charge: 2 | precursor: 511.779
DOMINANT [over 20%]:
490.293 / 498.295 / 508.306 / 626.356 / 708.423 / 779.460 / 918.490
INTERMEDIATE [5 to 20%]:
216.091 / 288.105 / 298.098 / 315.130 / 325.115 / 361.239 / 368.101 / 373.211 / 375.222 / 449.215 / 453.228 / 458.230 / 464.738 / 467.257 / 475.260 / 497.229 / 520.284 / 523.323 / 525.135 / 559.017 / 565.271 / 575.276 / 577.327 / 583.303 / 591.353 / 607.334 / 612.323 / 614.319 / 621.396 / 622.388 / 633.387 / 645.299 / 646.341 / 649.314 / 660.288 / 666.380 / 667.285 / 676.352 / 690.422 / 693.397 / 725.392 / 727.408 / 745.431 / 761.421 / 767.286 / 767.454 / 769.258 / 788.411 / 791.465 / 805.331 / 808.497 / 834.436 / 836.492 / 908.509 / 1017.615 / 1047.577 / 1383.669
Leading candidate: NEASIFTKL
Reliability: very high, 99%
Next best: n/a
Modified residues: none
Calculated monoisotopic mass: 1021.5444 Da
Intensity explained: 38%
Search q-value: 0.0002
Protein: Nuclear receptor subfamily 1 group D member 2 (NR1D2, Q14995)
Protein positions: 546-554
Residues the ladder does not order: T7-L9
Matched peaks: 216.091 = a2 | 298.098 = b3-NH3 | 315.130 = b3 | 361.239 = y3 | 490.293 = y4-H2O | 497.229 = b5-H2O | 508.306 = y4 | 621.396 = y5 | 645.299 = b6-NH3 | 690.422 = y6-H2O | 708.423 = y6 | 761.421 = y7-H2O | 779.460 = y7 | 908.509 = y8

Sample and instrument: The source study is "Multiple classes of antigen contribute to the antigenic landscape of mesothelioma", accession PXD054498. Sample organism: Homo sapiens. Recorded for this sample: material: pleural effusion cells; clinical group: epithelioid malignant pleural mesothelioma; extract: HLA class I peptides (W6/32 immunoprecipitation). Digestion protocol: none (no protease). Instrument for these spectra: Bruker Daltonics timsTOF series.